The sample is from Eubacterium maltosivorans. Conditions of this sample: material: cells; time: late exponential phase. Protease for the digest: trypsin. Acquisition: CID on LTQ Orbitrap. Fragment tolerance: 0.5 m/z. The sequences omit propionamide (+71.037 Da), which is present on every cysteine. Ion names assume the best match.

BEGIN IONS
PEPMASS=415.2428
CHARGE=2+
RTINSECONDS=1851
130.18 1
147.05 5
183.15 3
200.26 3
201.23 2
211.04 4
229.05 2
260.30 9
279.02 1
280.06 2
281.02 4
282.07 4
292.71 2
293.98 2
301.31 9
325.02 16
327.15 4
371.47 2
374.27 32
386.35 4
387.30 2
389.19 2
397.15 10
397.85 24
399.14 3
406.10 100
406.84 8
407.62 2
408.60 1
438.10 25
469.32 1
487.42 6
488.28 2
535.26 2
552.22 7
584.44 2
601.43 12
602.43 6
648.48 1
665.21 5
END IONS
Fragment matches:
147.05 → y1 +K
260.30 → y2 +I
374.27 → y3 +N
487.42 → y4 +L
601.43 → y5 +N
301.31 → y5^2
229.05 → b2 +EV
406.10 → prec-H2O^2
488.28 → y4+i
602.43 → y5+i
Sequence: EVNLNIK 98%
Modified residues: none
Precursor mass error: +0.6 ppm
Source protein: Small ribosomal subunit protein uS13 (rpsM, A0A4P9C8H4)
Location: 73-79
Taxon: Eubacterium maltosivorans
Order not shown by the fragments: E1-V2